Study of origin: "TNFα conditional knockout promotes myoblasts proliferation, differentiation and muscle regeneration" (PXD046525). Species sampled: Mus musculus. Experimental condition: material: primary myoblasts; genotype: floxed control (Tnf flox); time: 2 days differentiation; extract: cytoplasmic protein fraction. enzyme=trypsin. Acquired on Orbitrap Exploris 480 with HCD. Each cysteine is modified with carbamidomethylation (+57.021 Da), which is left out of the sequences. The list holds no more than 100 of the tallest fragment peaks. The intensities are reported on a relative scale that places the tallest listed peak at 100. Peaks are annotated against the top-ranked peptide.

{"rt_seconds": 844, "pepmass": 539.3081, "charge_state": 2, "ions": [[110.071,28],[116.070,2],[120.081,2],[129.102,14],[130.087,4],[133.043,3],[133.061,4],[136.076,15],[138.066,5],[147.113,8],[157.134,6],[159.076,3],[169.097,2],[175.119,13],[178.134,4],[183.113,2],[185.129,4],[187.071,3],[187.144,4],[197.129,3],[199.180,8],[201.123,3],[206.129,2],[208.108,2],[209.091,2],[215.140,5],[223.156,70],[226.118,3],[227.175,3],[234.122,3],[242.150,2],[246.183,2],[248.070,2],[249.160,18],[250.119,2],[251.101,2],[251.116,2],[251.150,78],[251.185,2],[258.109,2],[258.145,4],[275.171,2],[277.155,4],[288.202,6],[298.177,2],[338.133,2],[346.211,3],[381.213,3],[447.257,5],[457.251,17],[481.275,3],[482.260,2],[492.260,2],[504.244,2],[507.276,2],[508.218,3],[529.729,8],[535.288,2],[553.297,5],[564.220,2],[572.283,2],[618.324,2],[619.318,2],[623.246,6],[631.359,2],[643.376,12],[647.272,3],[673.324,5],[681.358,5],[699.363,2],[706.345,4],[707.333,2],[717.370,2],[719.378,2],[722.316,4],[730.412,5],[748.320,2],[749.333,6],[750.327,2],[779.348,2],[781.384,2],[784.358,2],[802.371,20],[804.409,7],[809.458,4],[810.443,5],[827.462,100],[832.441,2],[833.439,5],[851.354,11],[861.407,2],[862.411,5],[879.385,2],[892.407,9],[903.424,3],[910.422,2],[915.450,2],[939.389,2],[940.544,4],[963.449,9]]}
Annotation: 147.113 = y1; 275.171 = y2; 346.211 = y3; 447.257 = y4; 643.376 = y6; 730.412 = y7; 827.462 = y8; 940.544 = y9; 251.150 = b2; 631.359 = b6; 129.102 = y1-H2O; 130.087 = y1-NH3; 258.145 = y2-NH3; 809.458 = y8-H2O; 810.443 = y8-NH3; 457.251 = b9-H2O^2; 223.156 = a2; 183.113 = internal VT-H2O; 197.129 = internal PV; 201.123 = internal VT; 298.177 = internal LPS; 381.213 = internal PSPV; 482.260 = internal PSPVT; 553.297 = internal PSPVTA; 110.071 = H immonium
Proposed peptide: HLPSPVTAQK - 99%
Modifications: none; Mass error: +3.5 ppm; Bonds covered: 8 of 9; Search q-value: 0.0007; Protein: Elongation factor 2 (Eef2, P58252); Residues: 357-366; Stretches of unproven order: P5-V6